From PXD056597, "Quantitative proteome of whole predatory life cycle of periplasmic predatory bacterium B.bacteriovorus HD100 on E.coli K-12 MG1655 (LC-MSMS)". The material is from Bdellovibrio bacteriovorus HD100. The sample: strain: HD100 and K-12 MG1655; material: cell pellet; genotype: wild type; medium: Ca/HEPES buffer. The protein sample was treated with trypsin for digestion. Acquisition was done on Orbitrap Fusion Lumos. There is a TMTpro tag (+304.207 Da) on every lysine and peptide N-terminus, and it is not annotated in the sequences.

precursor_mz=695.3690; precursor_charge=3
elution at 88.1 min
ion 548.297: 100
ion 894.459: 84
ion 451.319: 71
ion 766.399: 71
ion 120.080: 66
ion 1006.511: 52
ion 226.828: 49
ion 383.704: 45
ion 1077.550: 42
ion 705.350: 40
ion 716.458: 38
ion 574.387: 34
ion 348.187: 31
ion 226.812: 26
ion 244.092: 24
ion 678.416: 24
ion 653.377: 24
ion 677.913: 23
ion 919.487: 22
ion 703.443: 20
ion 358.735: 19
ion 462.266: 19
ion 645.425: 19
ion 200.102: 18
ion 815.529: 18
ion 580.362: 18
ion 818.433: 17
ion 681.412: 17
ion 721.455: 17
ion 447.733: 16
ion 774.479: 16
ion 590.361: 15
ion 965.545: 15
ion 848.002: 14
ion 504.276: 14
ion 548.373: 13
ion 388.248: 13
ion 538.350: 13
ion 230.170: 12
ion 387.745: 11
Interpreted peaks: 462.266 [y4], 705.350 [y6], 818.433 [y7], 919.487 [y8], 1006.511 [y9], 1077.550 [y10], 548.297 [b2], 766.399 [b4], 894.459 [b5], 200.102 [internal AQ], 244.092 [internal NE], 120.080 [imm. F]
Peptide call: NEFAQLASTINESLSR
Reliability: very high, 99%
Modifications: only the fixed ones
Elemental formula: C83[13C]7H147N23[15N]2O31
Calculated mass: 2083.0870 Da
Intensity explained: 46%
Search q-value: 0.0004
Protein: Transcriptional regulatory protein (Bd0446, Q6MQL9)
Residues: 190-205
Taxon: Bdellovibrio bacteriovorus
Order not fixed by the main ion series: N1-E2, F3-A4, N11-E12, S13-R16
Likely interfering peptide: LINAVQDVYLDSK (3+), giving 451.319 [y1], 538.350 [y2], 645.425 [b3], 653.377 [y3], 716.458 [b4], 815.529 [b5]